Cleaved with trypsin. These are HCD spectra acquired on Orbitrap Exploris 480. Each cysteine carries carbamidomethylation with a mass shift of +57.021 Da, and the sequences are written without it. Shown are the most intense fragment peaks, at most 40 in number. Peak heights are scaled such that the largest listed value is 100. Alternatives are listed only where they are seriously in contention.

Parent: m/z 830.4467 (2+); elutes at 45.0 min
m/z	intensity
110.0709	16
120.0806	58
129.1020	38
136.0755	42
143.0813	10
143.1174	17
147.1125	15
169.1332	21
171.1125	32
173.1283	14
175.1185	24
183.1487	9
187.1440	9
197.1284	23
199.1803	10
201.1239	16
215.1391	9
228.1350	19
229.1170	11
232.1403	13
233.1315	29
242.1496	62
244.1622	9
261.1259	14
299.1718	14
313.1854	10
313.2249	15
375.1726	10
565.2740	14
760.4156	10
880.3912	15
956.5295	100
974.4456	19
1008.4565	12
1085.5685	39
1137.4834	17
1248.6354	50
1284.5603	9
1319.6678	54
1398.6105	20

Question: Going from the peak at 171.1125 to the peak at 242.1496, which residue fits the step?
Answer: Spacing 71.0371 -> alanine (A), residue mass 71.0371.

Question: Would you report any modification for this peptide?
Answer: Nope.

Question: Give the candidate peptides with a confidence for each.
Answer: LGAVAYEPVWAIGTGR (prob. 0.99)

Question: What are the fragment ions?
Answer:
956.5295 → y9
242.1496 → b3
1319.6678 → y12
1248.6354 → y11
136.0755 → Imm-Y
1085.5685 → y10
171.1125 → b2
175.1185 → y1
197.1284 → PV internal
169.1332 → PV-CO internal
228.1350 → GAV internal
143.1174 → a2
299.1718 → GAVA internal
232.1403 → y2
760.4156 → y7

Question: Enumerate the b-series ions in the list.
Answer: b2 and b3.

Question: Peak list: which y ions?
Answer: y1, y2, y7, y9, y10, y11 and y12.

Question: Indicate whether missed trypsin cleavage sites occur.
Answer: Zero missed sites.

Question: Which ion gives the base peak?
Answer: Ion: y9. m/z: 956.5295. Corresponds to the last 9 residues (PVWAIGTGR), charge 1+.